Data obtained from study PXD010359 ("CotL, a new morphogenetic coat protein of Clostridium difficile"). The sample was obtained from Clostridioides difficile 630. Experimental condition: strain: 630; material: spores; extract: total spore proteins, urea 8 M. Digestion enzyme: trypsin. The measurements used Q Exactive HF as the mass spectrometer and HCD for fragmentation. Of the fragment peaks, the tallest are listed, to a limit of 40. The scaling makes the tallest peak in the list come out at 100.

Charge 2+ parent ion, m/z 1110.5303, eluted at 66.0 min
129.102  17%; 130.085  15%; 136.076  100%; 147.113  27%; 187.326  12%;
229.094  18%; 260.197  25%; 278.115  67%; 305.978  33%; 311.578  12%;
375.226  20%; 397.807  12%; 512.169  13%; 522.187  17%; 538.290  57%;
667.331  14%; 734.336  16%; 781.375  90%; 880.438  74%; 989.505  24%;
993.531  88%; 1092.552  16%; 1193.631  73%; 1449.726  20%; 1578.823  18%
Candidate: YNNSYEQQSIIVNEYDIK, confident
Modified residues: none; Calculated monoisotopic mass: 2219.0382 Da; Precursor mass error: +3.5 ppm; From protein: Stage 0 sporulation protein A homolog (vanR, Q186H9); Residues: 123-140; Protein's organism: Clostridioides difficile
Peak identities: 129.102: y1-H2O; 130.085: y1-NH3; 136.076: immonium Y; 147.113: y1; 229.094: int. NN; 260.197: y2; 278.115: b2; 375.226: y3; 522.187: int. NEYD; 538.290: y4; 667.331: y5; 781.375: y6; 880.438: y7; 993.531: y8; 1193.631: y10; 1578.823: y13